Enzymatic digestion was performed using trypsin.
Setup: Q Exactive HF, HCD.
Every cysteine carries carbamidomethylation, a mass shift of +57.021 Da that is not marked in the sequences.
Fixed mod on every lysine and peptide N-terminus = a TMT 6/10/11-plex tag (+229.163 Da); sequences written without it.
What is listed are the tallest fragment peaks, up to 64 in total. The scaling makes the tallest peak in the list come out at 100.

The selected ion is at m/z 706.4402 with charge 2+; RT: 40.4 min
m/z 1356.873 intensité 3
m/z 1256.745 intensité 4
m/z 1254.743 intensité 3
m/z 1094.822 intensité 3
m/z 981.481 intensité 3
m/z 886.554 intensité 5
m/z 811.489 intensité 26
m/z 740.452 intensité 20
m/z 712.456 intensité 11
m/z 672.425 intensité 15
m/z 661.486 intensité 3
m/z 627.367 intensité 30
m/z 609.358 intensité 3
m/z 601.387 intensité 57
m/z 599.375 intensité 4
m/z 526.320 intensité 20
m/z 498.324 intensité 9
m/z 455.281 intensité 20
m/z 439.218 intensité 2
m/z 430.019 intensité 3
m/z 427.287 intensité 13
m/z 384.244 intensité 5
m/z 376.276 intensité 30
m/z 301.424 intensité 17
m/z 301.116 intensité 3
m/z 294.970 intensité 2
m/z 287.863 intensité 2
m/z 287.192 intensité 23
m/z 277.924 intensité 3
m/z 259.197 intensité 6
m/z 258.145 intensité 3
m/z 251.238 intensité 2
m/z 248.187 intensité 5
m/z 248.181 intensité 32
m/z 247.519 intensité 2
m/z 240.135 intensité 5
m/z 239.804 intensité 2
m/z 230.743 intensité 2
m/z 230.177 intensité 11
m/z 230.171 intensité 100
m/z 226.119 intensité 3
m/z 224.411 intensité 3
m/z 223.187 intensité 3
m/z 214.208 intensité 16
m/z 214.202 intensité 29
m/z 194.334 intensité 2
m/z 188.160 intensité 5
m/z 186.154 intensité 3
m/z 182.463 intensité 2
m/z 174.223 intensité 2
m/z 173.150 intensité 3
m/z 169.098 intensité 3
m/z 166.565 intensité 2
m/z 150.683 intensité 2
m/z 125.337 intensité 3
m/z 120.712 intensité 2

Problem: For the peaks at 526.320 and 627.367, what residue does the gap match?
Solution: gap=101.047; residue=threonine (T); residue mass=101.048

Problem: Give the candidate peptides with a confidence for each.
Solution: GPAATLAPQK
Certainty: confident

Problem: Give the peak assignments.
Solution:
tag ion	230.171
y3	601.387
b5	627.367
y1	376.276
b7	811.489
b1	287.192
b3	455.281
b6	740.452
b4	526.320
y4	672.425
a3	427.287
a6	712.456
a4	498.324
a1	259.197
b2	384.244
y6	886.554
PAA internal	240.135
a5	599.375
b5-H2O	609.358
PA internal	169.098
PQ internal	226.119

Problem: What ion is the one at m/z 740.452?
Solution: That peak, m/z 740.452, is b6: the first 6 residues (GPAATL), charge 1+.